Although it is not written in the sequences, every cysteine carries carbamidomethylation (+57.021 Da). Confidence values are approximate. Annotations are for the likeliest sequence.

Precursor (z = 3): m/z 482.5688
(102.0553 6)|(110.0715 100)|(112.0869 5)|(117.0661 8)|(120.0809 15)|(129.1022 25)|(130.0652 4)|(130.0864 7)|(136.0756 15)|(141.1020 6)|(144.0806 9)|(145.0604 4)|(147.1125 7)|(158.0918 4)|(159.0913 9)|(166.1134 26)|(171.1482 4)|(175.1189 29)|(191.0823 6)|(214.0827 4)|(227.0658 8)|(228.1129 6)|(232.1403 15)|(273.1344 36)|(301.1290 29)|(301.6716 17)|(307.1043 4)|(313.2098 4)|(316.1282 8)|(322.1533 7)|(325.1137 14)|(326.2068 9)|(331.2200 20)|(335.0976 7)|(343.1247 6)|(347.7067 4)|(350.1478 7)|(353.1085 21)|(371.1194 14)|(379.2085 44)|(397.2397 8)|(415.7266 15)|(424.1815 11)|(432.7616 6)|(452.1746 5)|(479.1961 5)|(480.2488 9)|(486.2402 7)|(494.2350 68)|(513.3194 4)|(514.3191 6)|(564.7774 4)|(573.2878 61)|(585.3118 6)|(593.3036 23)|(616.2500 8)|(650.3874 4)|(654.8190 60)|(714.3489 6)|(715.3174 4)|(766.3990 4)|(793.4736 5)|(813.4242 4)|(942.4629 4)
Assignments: 102.06 imm E, 110.07 imm H, 112.09 imm R-NH3, 136.08 imm Y, 158.09 y1-NH3+, 159.09 imm W, 166.11 y2++, 175.12 y1+, 273.13 a2+, 301.13 b2+, 301.67 y5++, 313.21 y2-H2O+, 316.13 internal WE, 322.15 internal YW-CO, 331.22 y2+, 350.15 internal YW, 415.73 y7++, 480.25 y8++, 486.24 y4-NH3+, 564.78 y9-NH3++, 573.29 y9++, 585.31 y5-NH3+, 616.25 b4+, 654.82 y10++, 714.35 y6-NH3+, 715.32 b5+, 813.42 y7-NH3+, 942.46 y8-NH3+
Best candidate: HYWEVEVGDRR (99%)
PTMs: none | Mass error: -0.1 ppm | Backbone bonds with an ion: 8 of 10 | Protein's organism: Mus musculus | Measured neutral mass: 1444.685 Da

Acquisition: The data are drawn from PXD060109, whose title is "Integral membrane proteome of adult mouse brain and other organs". Sample origin: Mus musculus. The peptides result from digestion with trypsin.